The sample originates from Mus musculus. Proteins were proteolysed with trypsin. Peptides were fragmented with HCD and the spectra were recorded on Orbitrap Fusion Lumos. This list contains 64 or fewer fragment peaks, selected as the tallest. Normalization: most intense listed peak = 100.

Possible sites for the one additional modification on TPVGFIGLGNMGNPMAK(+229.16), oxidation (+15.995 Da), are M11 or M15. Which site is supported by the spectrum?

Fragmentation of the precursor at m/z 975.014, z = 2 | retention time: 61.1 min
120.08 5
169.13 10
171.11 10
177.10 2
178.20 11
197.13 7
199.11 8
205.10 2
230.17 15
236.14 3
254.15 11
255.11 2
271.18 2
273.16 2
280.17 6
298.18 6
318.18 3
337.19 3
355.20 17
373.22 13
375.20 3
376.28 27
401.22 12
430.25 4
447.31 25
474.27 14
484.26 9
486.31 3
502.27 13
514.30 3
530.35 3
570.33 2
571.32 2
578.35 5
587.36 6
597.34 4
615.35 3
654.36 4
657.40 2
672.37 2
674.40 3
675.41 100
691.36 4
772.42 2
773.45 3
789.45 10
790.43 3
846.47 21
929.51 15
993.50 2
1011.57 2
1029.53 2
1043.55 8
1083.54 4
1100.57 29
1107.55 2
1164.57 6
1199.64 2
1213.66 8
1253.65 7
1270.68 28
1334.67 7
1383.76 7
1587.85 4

Checked against y4 at 675.41, y5 at 789.45 and y6 at 846.47: M11 fits, no fit for M15. So it is M11: TPVGFIGLGNM(+15.99)GNPMAK(+229.16).

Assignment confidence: very high, 99%
Interpreted peaks:
- y1, 376.28
- y2, 447.31
- y3, 578.35
- y4, 675.41
- y5, 789.45
- y6, 846.47
- y7, 993.50
- y8, 1107.55
- y9, 1164.57
- y11, 1334.67
- b2, 199.11
- b3, 298.18
- b4, 355.20
- b5, 502.27
- b6, 615.35
- b7, 672.37
- y4-H2O, 657.40
- y5-NH3, 772.42
- y7-CH4SO, 929.51
- y8-CH4SO, 1043.55
- y9-CH4SO, 1100.57
- y10-CH4SO, 1213.66
- y11-CH4SO, 1270.68
- y12-CH4SO, 1383.76
- y14-CH4SO, 1587.85
- b3-H2O, 280.17
- b4-H2O, 337.19
- b5-H2O, 484.26
- b6-H2O, 597.34
- b7-H2O, 654.36
- a2, 171.11
- a5, 474.27
- a6, 587.36
- PV-CO internal, 169.13
- GF-CO internal, 177.10
- PV internal, 197.13
- GF internal, 205.10
- PVG internal, 254.15
- GFI internal, 318.18
- GFIG internal, 375.20
- PVGF internal, 401.22
- PVGFI internal, 514.30
- PVGFIG internal, 571.32
- Imm-F, 120.08
- intact tag, 230.17